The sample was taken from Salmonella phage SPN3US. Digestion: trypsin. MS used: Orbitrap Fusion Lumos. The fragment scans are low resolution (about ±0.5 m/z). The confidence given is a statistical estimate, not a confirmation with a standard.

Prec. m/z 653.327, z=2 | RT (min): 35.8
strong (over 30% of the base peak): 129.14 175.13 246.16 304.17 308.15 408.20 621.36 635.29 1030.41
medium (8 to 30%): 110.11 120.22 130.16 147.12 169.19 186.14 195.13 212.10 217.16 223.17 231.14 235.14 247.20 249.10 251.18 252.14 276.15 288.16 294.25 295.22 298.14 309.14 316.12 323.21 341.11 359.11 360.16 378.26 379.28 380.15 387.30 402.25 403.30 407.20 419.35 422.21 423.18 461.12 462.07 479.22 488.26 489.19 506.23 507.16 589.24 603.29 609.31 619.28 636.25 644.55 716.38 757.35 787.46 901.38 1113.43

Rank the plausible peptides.
KM[Oxidation]ENALAIDER (confidence 99%)

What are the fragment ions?
175.13 [y1] | 276.15 [b2] | 304.17 [y2] | 589.24 [y10^2+] | 603.29 [y5] | 644.55 [p-H2O^2+] | 716.38 [y6] | 757.35 [b7-NH3] | 787.46 [y7] | 901.38 [y8] | 1030.41 [y9] | 1113.43 [b10-H2O]

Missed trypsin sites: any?
The missed-cleavage count is 1, with no cut after K1.